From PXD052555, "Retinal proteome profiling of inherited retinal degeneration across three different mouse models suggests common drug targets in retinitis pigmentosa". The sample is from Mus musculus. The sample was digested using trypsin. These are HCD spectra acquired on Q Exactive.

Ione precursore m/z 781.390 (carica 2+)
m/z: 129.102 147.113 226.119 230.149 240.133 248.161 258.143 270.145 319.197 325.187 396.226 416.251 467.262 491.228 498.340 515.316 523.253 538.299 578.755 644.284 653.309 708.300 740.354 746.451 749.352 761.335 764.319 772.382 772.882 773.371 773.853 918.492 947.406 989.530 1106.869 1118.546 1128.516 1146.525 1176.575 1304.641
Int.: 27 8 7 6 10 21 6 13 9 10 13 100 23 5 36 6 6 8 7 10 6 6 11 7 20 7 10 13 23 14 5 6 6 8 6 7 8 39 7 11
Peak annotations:
* 147.113 = y1
* 248.161 = y2
* 319.197 = y3
* 416.251 = y4
* 515.316 = y5
* 918.492 = y9
* 989.530 = y10
* 1304.641 = y13
* 258.143 = b2
* 644.284 = b6
* 1146.525 = b11
* 129.102 = y1-H2O
* 240.133 = b2-H2O
* 1128.516 = b11-H2O
* 230.149 = a2
* 772.382 = prec-H2O++
* 772.882 = prec-NH3++
* 270.145 = internal-PAT
Likeliest peptide: KEEGEATNSTVPATK - 99%
Mods: none
Monoisotopic mass: 1560.7631 Da
Bond coverage: 8 of 14
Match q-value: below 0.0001
From protein: Cyclic nucleotide-gated channel beta-1 (Cngb1, E1AZ71)
Location: 524-538
Observed mass: 1560.765 Da